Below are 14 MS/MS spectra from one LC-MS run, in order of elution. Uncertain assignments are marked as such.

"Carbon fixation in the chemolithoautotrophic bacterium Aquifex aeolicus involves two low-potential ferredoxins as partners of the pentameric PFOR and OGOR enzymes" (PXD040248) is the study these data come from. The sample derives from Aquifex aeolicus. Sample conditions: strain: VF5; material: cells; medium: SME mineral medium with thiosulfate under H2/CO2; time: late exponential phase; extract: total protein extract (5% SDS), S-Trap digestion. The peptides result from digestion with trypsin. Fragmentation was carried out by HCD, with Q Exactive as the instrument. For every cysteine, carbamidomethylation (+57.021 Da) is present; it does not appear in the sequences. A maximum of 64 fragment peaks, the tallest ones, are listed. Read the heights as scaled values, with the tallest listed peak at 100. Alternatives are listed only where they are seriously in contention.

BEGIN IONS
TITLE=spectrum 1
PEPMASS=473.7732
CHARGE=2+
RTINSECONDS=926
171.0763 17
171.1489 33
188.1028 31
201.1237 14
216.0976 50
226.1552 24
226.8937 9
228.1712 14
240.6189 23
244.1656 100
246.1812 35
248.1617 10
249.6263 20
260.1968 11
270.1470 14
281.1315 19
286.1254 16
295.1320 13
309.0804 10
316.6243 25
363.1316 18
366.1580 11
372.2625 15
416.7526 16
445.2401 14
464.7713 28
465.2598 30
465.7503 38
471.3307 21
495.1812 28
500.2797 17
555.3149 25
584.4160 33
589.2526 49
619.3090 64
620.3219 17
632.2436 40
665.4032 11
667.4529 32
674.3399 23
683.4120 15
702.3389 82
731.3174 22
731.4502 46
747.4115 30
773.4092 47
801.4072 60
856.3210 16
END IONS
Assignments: y2 +PK at 244.1656 | y3 +K at 372.2625 | y4 +V at 471.3307 | y5 +I at 584.4160 | y6 +M[Oxidation] at 731.4502 | y7^2 +T at 416.7526 | b2 +NT at 216.0976 | b3 +M[Oxidation] at 363.1316 | y2-H2O at 226.1552 | y6-CH4SO at 667.4529 | a2 at 188.1028 | precursor-H2O^2 at 464.7713 | precursor-NH3^2 at 465.2598
Candidate: NTM[Oxidation]IVKPK - very strong

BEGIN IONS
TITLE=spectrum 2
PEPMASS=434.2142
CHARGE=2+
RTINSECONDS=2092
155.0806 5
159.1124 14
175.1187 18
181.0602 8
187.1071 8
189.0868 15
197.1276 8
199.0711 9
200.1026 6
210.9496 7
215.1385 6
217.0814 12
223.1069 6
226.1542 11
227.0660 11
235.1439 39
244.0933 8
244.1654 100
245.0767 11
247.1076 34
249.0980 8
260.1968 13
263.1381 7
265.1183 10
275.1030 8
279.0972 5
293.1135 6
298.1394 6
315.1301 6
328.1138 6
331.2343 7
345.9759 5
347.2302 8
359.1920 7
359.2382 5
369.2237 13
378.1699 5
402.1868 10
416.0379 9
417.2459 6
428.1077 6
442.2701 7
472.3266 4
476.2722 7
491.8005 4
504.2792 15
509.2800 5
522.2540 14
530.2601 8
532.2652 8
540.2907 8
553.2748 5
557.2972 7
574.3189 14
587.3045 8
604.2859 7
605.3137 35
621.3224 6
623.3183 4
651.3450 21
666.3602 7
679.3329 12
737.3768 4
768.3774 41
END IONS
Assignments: y1 +R at 175.1187 | y3 +LE at 417.2459 | y4 +S at 504.2792 | y5 +F at 651.3450 | b2 +SE at 217.0814 | b2-H2O at 199.0711 | a2 at 189.0868
Candidate: SEFSLER - weak

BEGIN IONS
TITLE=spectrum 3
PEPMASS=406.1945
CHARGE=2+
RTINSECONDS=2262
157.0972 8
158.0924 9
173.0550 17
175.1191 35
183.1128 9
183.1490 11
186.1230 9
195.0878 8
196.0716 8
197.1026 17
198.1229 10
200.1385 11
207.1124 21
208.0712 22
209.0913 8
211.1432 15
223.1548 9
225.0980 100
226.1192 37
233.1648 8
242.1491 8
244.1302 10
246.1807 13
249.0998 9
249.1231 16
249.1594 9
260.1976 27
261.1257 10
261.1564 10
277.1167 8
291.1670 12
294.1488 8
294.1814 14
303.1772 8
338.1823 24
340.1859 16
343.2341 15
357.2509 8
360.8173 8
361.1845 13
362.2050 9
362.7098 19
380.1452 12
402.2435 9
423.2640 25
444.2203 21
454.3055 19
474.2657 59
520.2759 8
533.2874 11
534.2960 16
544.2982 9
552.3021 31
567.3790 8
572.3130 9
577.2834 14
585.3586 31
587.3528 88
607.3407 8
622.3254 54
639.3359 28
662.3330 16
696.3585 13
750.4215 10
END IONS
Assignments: y2 +LK at 260.1976 | y3 +Y at 423.2640 | y4 +E at 552.3021 | y5 +S at 639.3359 | y6 +G at 696.3585 | b2 +DG at 173.0550 | y4-H2O at 534.2960
Candidate: DGSEYLK - strong

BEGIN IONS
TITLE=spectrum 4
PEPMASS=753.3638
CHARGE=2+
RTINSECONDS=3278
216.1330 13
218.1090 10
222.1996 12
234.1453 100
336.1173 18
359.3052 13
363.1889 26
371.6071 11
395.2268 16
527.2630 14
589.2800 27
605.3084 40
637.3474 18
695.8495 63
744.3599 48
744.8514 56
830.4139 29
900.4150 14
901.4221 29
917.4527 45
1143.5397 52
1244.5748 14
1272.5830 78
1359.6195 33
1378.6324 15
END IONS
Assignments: y2 +SK at 234.1453 | y3 +E at 363.1889 | y5 +PE at 589.2800 | y8 +PQS at 901.4221 | y12^2 at 695.8495 | b3 +N[Deamidated]GY at 336.1173 | b5 +LR at 605.3084 | b7 +PQ at 830.4139 | b8 +S at 917.4527 | b10 +PE at 1143.5397 | b11 +E at 1272.5830 | b12 +S at 1359.6195 | y2-H2O at 216.1330 | b8-NH3 at 900.4150 | precursor-H2O^2 at 744.3599 | precursor-NH3^2 at 744.8514
Candidate: N[Deamidated]GYLRPQSPEESK - very strong

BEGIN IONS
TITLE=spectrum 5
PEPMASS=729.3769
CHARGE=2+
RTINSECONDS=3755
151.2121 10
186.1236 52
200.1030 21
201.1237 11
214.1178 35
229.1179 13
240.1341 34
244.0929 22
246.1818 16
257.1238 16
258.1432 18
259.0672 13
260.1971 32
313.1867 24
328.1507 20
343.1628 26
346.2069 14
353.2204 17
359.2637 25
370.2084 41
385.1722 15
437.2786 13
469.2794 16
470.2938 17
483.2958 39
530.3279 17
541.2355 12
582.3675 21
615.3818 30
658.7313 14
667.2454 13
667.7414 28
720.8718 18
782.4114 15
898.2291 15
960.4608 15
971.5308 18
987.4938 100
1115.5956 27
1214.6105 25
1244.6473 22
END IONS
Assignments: y2 +LK at 260.1971 | y3 +V at 359.2637 | y9 at 987.4938 | y10 +K at 1115.5956 | y11 +E at 1244.6473 | b2 +NV at 214.1178 | b3 +E at 343.1628 | b10-H2O^2 at 541.2355 | a2 at 186.1236 | precursor-NH3^2 at 720.8718
Candidate: NVEKPEDAESVLK - weak

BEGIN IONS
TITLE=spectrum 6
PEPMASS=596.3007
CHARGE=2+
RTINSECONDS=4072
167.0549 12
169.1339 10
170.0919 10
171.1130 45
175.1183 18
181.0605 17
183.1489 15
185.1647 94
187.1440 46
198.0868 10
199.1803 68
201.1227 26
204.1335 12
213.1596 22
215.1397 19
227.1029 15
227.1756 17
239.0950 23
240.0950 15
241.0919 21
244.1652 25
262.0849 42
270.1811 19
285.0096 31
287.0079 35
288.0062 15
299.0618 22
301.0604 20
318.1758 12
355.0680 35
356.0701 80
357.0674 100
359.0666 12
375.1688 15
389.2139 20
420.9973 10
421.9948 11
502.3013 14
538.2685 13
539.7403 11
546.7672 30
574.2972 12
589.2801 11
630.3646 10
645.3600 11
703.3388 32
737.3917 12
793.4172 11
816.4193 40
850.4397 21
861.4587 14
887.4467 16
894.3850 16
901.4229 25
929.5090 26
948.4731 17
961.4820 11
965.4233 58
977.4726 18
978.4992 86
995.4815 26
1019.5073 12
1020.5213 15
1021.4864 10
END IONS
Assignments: y1 +R at 175.1183 | y5 at 574.2972 | y6 +E at 703.3388 | y7 +L at 816.4193 | y8 +L at 929.5090 | b2 +NM[Oxidation] at 262.0849 | b3 +L at 375.1688 | b8 at 887.4467 | b2-CH4SO at 198.0868
Candidate: NM[Oxidation]LLENVGER with an M+1 precursor - weak

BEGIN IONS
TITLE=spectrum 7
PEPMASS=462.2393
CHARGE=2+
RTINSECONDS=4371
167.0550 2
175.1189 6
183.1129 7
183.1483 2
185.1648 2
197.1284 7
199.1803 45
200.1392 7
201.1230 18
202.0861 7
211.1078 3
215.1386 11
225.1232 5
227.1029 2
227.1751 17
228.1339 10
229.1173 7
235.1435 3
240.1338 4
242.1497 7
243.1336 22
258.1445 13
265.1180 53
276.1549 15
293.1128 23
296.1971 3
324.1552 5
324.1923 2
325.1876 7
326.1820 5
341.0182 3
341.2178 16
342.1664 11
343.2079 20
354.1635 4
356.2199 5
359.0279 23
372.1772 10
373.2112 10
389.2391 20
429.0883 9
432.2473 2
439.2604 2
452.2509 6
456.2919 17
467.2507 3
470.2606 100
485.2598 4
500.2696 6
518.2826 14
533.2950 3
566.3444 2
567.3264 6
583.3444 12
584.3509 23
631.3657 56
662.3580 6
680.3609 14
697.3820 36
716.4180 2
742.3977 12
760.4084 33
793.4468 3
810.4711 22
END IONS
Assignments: y2 +EK at 276.1549 | y3 +L at 389.2391 | y4 +E at 518.2826 | y5 +L at 631.3657 | y6 +E at 760.4084 | b2 +YE at 293.1128 | y2-H2O at 258.1445 | y4-H2O at 500.2696 | y6-H2O at 742.3977 | a2 at 265.1180 | ELE-H2O internal at 354.1635 | LEL internal at 356.2199 | ELE internal at 372.1772 | ELEL internal at 485.2598
Candidate: YELELEK - very strong

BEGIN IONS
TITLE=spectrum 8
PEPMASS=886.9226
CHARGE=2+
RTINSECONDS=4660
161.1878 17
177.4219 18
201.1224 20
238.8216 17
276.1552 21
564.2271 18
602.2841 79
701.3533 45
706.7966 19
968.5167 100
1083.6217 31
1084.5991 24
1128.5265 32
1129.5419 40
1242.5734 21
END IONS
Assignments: y2 +EK at 276.1552 | y4 +YY at 602.2841 | y5 +V at 701.3533 | y8 +PAV at 968.5167 | y9 +C at 1128.5265 | y10 +N at 1242.5734 | b2 +IS at 201.1224
Candidate: ISNGGTNCPAVVYYEK with an M+1 precursor - strong

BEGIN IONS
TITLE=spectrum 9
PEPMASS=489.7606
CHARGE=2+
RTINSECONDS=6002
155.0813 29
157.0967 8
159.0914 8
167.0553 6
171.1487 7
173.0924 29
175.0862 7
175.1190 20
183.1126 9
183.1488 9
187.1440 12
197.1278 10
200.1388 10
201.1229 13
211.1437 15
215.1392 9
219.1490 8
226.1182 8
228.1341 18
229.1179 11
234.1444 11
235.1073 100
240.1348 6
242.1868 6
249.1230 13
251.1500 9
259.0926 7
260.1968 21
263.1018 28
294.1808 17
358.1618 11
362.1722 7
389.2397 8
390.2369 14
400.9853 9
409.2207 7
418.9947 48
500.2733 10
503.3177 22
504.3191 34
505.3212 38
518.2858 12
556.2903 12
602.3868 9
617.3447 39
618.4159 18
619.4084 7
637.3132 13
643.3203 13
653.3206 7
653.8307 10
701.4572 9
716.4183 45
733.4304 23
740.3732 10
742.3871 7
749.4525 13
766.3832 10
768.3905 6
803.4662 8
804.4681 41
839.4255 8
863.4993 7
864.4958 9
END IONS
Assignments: y2 +LK at 260.1968 | y3 +E at 389.2397 | y4 +E at 518.2858 | y5 +V at 617.3447 | y6 +V at 716.4183 | y7 +F at 863.4993 | b2 +DF at 263.1018 | b3 +V at 362.1722 | y2-H2O at 242.1868 | y4-H2O at 500.2733 | a2 at 235.1073 | VEE internal at 358.1618
Candidate: DFVVEELK - very strong

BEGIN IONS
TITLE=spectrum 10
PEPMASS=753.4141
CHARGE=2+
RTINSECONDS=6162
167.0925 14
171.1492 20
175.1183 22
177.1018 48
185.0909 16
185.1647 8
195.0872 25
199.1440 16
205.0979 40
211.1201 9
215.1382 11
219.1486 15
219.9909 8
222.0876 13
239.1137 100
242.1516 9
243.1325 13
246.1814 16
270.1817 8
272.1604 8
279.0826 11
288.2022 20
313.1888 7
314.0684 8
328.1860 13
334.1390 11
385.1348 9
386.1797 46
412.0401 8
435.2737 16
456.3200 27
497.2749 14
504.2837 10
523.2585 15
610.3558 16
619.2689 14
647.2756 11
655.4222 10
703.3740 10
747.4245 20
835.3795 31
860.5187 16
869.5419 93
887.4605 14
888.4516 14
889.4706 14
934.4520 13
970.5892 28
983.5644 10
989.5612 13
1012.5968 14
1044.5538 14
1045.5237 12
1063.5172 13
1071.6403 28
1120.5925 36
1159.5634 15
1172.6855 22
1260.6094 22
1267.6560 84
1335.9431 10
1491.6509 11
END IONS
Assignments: y8 at 869.5419 | y8^2 at 435.2737 | y9 +T at 970.5892 | y10 +T at 1071.6403 | y11 +T at 1172.6855 | b2 +GF at 205.0979 | b3 +E at 334.1390 | b6-H2O at 619.2689 | a2 at 177.1018 | TAV internal at 272.1604 | PQTAVL internal at 610.3558
Candidate: GFETTTPQTAVLIK - strong

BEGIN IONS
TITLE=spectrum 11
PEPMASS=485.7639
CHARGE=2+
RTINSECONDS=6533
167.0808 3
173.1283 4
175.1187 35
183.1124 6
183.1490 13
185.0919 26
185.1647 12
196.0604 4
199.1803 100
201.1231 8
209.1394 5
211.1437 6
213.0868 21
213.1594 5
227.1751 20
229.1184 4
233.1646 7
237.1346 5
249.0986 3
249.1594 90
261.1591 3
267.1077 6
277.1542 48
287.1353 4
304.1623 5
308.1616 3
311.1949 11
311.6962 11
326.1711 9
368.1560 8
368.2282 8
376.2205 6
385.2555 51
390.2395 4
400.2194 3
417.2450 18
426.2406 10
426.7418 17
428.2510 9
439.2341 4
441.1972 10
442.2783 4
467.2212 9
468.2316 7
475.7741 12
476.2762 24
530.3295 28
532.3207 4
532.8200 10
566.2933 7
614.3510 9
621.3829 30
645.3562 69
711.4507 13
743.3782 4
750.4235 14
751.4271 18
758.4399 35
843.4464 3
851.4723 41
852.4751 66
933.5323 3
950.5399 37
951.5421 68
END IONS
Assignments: y1 +R at 175.1187 | y2 +E at 304.1623 | y3 +I at 417.2450 | y4 +I at 530.3295 | y5 +D at 645.3562 | y6 +L at 758.4399 | y7^2 +P at 428.2510 | b2 +DP at 213.0868 | b3 +L at 326.1711 | b4 +D at 441.1972 | y2-NH3 at 287.1353 | y3-NH3 at 400.2194 | b3-H2O at 308.1616 | a2 at 185.0919
Candidate: DPLDIIER - very strong

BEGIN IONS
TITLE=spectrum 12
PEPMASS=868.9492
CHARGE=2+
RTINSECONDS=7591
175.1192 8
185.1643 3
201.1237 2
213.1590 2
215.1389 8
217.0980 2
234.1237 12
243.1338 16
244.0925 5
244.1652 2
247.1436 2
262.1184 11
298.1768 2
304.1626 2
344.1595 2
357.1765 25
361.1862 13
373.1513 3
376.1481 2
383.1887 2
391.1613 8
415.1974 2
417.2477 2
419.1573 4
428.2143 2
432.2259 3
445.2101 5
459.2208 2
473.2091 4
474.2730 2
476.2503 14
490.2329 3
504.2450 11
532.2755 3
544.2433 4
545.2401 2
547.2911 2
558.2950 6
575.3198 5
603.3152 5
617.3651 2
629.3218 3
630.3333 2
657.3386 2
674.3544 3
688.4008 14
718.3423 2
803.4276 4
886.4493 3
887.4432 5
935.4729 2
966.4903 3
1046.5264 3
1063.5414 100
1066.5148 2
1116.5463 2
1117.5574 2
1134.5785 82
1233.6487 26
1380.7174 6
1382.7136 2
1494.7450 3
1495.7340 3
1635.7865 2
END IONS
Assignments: y1 +R at 175.1192 | y2 +E at 304.1626 | y3 +I at 417.2477 | y5 +TV at 617.3651 | y6 +A at 688.4008 | y7 +D at 803.4276 | y8 +Y at 966.4903 | y9 +P at 1063.5414 | y9^2 at 532.2755 | y10 +A at 1134.5785 | y11 +V at 1233.6487 | y12 +F at 1380.7174 | y13 +N at 1494.7450 | b2 +LE at 243.1338 | b3 +N at 357.1765 | b4 +F at 504.2450 | b5 +V at 603.3152 | b6 +A at 674.3544 | y9-NH3 at 1046.5264 | y10-NH3 at 1117.5574 | a2 at 215.1389 | a4 at 476.2503 | a5 at 575.3198 | VI-CO internal at 185.1643 | TV internal at 201.1237 | VI internal at 213.1590 | NF-CO internal at 234.1237 | EN internal at 244.0925 | FV internal at 247.1436 | NF internal at 262.1184 | NFV internal at 361.1862 | ENF-H2O internal at 373.1513 | PYD internal at 376.1481 | ENF internal at 391.1613 | NFVA internal at 432.2259 | ENFV internal at 490.2329
Candidate: LENFVAPYDATVIER - very strong

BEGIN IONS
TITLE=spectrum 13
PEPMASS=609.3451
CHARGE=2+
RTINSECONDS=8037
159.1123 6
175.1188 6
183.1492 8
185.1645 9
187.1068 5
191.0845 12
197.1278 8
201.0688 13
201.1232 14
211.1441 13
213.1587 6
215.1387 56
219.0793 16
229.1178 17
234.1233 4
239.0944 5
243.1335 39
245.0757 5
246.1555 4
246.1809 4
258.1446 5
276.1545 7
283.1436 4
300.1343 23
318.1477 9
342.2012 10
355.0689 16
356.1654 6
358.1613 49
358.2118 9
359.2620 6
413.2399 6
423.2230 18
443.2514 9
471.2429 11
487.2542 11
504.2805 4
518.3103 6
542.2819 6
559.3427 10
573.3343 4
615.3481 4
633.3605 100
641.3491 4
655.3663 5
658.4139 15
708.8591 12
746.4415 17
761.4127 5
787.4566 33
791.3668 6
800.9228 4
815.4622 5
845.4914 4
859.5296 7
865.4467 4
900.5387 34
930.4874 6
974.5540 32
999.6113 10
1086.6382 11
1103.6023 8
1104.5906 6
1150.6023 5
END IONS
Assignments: y2 +EK at 276.1545 | y3 +F at 423.2230 | y5 +PL at 633.3605 | y6 +I at 746.4415 | y7 +L at 859.5296 | y8 +D at 974.5540 | y9 +E at 1103.6023 | b2 +LE at 243.1335 | b3 +D at 358.1613 | b4 +L at 471.2429 | y2-H2O at 258.1446 | y5-H2O at 615.3481 | a2 at 215.1387 | a4 at 443.2514 | IP-CO internal at 183.1492 | DL-CO internal at 201.1232 | IP internal at 211.1441 | DL internal at 229.1178 | ED internal at 245.0757 | DLI internal at 342.2012 | PLF internal at 358.2118 | PLFE internal at 487.2542
Candidate: LEDLIPLFEK with an M+1 precursor - very strong

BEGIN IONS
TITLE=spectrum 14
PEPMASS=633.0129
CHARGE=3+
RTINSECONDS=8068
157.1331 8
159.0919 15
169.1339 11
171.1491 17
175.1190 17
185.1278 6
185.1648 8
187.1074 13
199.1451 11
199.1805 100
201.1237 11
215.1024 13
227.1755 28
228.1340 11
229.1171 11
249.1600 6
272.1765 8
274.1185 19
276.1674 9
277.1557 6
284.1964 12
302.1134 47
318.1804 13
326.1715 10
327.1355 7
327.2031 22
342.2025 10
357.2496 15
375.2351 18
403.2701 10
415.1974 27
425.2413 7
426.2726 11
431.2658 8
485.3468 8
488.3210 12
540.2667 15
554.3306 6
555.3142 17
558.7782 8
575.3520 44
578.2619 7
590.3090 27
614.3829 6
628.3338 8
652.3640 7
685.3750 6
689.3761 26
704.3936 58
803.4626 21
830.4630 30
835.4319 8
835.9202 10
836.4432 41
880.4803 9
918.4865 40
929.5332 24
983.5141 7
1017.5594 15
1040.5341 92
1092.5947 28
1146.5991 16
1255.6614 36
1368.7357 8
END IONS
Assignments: y1 +R at 175.1190 | y2 +T at 276.1674 | y3 +V at 375.2351 | y4 +L at 488.3210 | y5 +S at 575.3520 | y6 +E at 704.3936 | y7 +V at 803.4626 | y8 +D at 918.4865 | y9 +V at 1017.5594 | y10 +E at 1146.5991 | b2 +VV at 199.1451 | b3 +Q at 327.2031 | b4 +V at 426.2726 | b5 +Q[Deamidated] at 555.3142 | b6 +P at 652.3640 | b8 +VE at 880.4803 | a2 at 171.1491 | VQ[Deamidated]P internal at 326.1715 | VQ[Deamidated]PV internal at 425.2413 | PVEVD internal at 540.2667
Candidate: VVQVQ[Deamidated]PVEVDVESLVTR - very strong